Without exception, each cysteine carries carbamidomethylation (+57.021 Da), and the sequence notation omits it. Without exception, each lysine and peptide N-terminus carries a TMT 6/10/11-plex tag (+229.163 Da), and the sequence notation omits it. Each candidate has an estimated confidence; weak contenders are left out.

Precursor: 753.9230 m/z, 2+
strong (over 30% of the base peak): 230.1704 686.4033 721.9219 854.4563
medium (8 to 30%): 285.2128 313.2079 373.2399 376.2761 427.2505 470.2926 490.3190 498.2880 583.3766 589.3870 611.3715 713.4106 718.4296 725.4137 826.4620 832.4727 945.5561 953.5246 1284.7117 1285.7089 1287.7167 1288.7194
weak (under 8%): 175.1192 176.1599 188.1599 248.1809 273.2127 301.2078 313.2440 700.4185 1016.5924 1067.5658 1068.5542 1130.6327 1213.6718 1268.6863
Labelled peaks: whole tag (230.1704) | y1 (376.2761) | b2-CH4SO (427.2505) | y2 (490.3190) | b3-CH4SO (498.2880) | y3 (589.3870) | b4-CH4SO (611.3715) | y4-H2O (700.4185) | y4 (718.4296) | prec-CH4SO(2+) (721.9219) | b5-CH4SO (725.4137) | y5 (832.4727) | b6-CH4SO (854.4563) | y6 (945.5561) | b7-CH4SO (953.5246) | y7 (1016.5924) | b8-CH4SO (1067.5658) | y8 (1130.6327)
Matches:
* M[+15.9949]NALNEVNK (prob. 99%)
Elemental formula: C58[13C]8H113N15[15N]2O20S | Theoretical neutral mass: 1505.8278 Da | Precursor error: +2.4 ppm | Explained intensity: 62% | Bonds covered: 8 of 8 | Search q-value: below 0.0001 | From protein: Ubiquitin carboxyl-terminal hydrolase 9X (Usp9x, P70398) | Measured neutral mass: 1505.831 Da | Residues whose order the peaks leave open: none

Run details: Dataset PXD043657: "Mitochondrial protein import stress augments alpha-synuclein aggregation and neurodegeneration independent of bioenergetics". The material is from Mus musculus. Peptides were produced with trypsin as the protease. Recorded on Orbitrap Fusion Lumos.